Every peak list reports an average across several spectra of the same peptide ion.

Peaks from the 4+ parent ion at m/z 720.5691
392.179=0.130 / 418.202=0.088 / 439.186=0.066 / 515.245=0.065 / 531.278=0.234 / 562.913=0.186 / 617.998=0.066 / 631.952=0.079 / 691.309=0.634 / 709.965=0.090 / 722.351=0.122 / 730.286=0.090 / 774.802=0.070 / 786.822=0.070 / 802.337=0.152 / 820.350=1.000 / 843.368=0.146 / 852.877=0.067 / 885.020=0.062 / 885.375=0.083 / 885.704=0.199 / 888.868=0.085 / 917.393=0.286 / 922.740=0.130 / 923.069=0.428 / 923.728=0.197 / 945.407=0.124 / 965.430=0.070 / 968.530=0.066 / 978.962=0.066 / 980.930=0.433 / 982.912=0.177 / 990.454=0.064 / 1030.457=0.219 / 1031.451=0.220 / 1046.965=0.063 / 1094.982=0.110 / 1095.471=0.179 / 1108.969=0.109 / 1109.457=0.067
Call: IGN[Deamidated]ILEQ[Deamidated]GHC[Carbamidomethyl]GSC[Carbamidomethyl]WAFGAVEC[Carbamidomethyl]LQDR
Assignment confidence: high, 90%
Modified residues: deamidation on N3, deamidation on Q7, carbamidomethylation on C10, carbamidomethylation on C13 and carbamidomethylation on C21
Molecular formula: C121H183N35O41S3
Monoisotopic mass: 2878.2473 Da
Matched intensity: 54%
Backbone bonds with an ion: 8 of 24
Order not fixed by the main ion series: G2-A15, F16-G17, Q23-R25
What each peak is:
  418.202 y3+
  515.245 y9-H2O++
  531.278 y4+
  691.309 y5+
  802.337 y6-H2O+
  820.350 y6+
  843.368 b15++
  922.740 y24+++
  945.407 b17++
  980.930 b18++
  990.454 y8+
  1030.457 b19++
  1046.965 y18-NH3++
  1094.982 b20++
  1095.471 b20++ iso1

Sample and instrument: Species sampled: Zea mays. MS/MS fragmentation: CID.